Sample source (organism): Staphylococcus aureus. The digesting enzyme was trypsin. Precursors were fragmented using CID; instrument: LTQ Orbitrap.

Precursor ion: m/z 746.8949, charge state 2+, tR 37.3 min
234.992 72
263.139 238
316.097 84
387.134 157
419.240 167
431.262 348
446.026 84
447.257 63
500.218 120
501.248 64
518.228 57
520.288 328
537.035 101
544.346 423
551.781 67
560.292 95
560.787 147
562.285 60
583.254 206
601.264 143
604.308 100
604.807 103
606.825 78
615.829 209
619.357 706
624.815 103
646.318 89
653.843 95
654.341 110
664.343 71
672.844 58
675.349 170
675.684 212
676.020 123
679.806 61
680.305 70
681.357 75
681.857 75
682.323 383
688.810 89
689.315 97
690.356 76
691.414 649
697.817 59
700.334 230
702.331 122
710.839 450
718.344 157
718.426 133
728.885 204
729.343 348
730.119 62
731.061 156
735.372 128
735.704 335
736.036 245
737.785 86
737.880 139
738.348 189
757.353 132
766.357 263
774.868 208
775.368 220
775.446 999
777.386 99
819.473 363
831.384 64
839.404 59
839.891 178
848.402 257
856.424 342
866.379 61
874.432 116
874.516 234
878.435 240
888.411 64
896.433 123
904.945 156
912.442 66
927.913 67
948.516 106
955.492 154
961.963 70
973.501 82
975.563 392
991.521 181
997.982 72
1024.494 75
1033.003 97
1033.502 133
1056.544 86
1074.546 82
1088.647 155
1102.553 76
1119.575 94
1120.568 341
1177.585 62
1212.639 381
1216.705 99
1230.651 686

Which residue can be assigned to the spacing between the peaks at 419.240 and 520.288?
Difference 101.048, in line with threonine (T) (residue mass 101.048).

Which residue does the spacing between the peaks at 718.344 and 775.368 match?
The peaks are 57.024 apart, matching glycine (G) with residue mass 57.021.

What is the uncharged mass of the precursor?
(m/z − 1.00728) × 2 = 1491.775 Da.

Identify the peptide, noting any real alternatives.
EM(+15.99)GALTVGVVTRPF (0.99)

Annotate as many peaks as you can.
263.139 (y2); 316.097 (b3-H2O); 387.134 (b4-H2O); 419.240 (y3); 500.218 (b5-H2O); 518.228 (b5); 520.288 (y4); 601.264 (b6-H2O); 606.825 (b12-H2O²⁺); 615.829 (b12²⁺); 619.357 (y5); 700.334 (b7-H2O); 718.344 (b7); 718.426 (y6); 757.353 (b8-H2O); 775.368 (b8); 775.446 (y7); 856.424 (b9-H2O); 874.432 (b9); 874.516 (y8); 955.492 (b10-H2O); 973.501 (b10); 975.563 (y9); 1056.544 (b11-H2O); 1074.546 (b11); 1088.647 (y10); 1212.639 (b12-H2O); 1216.705 (y12); 1230.651 (b12)